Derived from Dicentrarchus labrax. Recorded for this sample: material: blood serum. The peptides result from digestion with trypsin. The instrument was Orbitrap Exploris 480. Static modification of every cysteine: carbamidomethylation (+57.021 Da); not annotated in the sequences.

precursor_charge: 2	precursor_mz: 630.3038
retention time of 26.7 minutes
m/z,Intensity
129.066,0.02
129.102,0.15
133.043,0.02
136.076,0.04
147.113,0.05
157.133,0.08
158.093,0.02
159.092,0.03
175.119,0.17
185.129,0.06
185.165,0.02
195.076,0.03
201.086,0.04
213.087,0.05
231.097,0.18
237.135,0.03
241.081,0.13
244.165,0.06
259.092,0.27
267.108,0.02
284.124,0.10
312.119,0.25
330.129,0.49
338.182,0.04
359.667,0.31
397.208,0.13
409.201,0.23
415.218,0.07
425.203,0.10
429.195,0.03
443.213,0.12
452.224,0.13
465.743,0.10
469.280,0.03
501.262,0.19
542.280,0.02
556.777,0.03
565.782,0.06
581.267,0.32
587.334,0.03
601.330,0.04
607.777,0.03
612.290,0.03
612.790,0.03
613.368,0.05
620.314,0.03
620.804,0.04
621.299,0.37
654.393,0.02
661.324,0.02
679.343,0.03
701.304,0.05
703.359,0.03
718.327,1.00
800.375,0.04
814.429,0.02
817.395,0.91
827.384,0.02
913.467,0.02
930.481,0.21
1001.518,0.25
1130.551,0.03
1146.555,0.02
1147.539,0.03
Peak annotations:
175.119: y(1)
338.182: y(2)
452.224: y(3)
581.267: y(4)
718.327: y(5)
359.667: y(5)^2
817.395: y(6)
409.201: y(6)^2
930.481: y(7)
465.743: y(7)^2
1001.518: y(8)
501.262: y(8)^2
1130.551: y(9)
565.782: y(9)^2
259.092: b(2)
330.129: b(3)
443.213: b(4)
542.280: b(5)
679.343: b(6)
158.093: y(1)-17
701.304: y(5)-17
800.375: y(6)-17
556.777: y(9)-18^2
241.081: b(2)-18
312.119: b(3)-18
425.203: b(4)-18
661.324: b(6)-18
231.097: a(2)
415.218: a(4)
621.299: p-18^2
157.133: int(AI-28)
185.129: int(AI)
201.086: int(EA)
237.135: int(VH)
267.108: int(HE)
136.076: imm(Y)
Proposed peptide: EEAIVHENYR
P(correct): 0.99
Next best: none found
PTMs: none
Calculated monoisotopic mass: 1258.5942 Da
Matched intensity: 84%
Bond coverage: 9 of 9
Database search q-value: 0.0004
Precursor neutral mass: 1258.593 Da
Peptide ends: one end was not made by the enzyme
Residues whose order the peaks leave open: none